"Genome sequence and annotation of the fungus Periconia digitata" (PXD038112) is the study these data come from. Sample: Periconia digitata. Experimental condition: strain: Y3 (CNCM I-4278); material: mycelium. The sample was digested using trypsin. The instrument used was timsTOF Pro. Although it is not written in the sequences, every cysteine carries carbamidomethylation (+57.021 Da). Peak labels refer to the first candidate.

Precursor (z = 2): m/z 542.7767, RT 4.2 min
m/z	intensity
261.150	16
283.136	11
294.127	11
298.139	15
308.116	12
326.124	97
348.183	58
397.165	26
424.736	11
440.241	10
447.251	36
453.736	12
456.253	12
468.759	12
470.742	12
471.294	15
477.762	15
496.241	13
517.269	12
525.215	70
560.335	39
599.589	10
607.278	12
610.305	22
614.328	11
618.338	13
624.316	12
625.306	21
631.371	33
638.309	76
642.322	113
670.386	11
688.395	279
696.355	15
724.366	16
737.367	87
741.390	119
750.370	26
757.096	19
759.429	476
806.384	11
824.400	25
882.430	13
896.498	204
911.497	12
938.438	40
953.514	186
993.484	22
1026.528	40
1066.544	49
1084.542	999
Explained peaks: {"y3": 261.150, "y4": 348.183, "y5": 447.251, "y6": 560.335, "y7": 631.371, "y8": 688.395, "y9": 759.429, "y10": 896.498, "y11": 953.514, "b3": 326.124, "b4": 397.165, "b6": 525.215, "b7": 638.309, "b8": 737.367, "b9": 824.400, "b11": 938.438, "y8-H2O": 670.386, "y10-NH3++": 440.241, "b3-H2O": 308.116, "b9-H2O": 806.384, "a7": 610.305, "precursor": 1084.542}
Proposed sequence: MGHAGAIVSGGK [99%]
Modified residues: none | Elemental formula: C45H77N15O14S | Calculated mass: 1083.5495 Da | Precursor mass error: -9.8 ppm | Explained intensity: 81% | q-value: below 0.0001 | Species: Periconia digitata | Precursor neutral mass: 1083.539 Da | Order not shown by the fragments: none
Probable co-eluting peptide: GDGLVQTTHR, 2+, precursor 542.27. Ions: y5 642.322, y6 741.390, y8 911.497, y9 1026.528